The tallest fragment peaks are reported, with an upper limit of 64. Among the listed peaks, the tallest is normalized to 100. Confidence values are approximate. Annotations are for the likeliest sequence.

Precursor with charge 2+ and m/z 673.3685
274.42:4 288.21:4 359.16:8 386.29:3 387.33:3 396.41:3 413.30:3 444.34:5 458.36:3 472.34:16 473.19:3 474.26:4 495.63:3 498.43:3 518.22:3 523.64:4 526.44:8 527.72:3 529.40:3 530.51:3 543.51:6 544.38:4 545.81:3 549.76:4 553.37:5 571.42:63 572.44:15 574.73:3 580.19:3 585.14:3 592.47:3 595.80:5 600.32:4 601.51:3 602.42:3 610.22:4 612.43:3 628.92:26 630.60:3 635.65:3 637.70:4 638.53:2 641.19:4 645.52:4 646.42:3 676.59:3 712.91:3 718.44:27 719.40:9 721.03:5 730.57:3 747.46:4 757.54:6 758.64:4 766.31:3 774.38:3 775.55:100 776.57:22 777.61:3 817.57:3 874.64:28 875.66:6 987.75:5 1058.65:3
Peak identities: 775.55 y7 or b8; 571.42 y5 or b6; 874.64 y8; 718.44 y6; 472.34 b5; 719.40 y6 13C; 875.66 y8 13C; 987.75 y9; 444.34 a5; 473.19 b5 13C
Leading candidate: GVMALVGFPGEIR
Probability: 99%
Elemental formula: C61H100N16O16S
Explained intensity: 52%
Cleavages seen: 3 of 12
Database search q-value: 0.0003
Observed mass: 1344.722 Da

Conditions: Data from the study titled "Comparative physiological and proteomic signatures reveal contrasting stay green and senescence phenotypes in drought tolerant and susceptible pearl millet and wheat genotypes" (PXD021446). Organisms in this study: Triticum aestivum and [Pennisetum] glaucum subsp. monodii. The sample: extract: total protein, SDS-PAGE pre-fractionated, in-gel tryptic digest. Proteolytic enzyme: trypsin. Recorded with CID fragmentation (instrument: LTQ Orbitrap Elite). Fragment m/z values are accurate only to about 0.5.